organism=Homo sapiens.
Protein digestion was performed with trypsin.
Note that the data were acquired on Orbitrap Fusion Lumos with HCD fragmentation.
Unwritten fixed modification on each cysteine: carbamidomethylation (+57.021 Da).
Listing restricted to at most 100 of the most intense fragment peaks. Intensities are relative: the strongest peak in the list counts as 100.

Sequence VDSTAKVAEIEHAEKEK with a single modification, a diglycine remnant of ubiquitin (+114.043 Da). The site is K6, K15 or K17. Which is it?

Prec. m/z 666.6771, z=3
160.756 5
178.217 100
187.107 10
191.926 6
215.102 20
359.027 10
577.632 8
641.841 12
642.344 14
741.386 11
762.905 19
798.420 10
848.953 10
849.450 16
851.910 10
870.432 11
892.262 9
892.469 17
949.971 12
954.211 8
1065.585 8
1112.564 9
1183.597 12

The modification must be on K6, not on K15, to fit y11^2+ at 641.841, y6 at 741.386 and y10 at 1183.597. ion(s): y11^2+ at 641.841, y6 at 741.386 and y10 at 1183.597 | fits: K6 | does not fit: K17. With the modification at K6, the peptide reads VDSTAK[+114.0429]VAEIEHAEKEK.

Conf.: 99%
Fragment annotation: 741.386 y6; 870.432 y7; 1112.564 y9; 1183.597 y10; 641.841 y11^2+; 762.905 y12^2+; 798.420 y13^2+; 848.953 y14^2+; 892.469 y15^2+; 949.971 y16^2+; 215.102 b2; 187.107 a2; 642.344 y11^2+ isotope; 849.450 y14^2+ isotope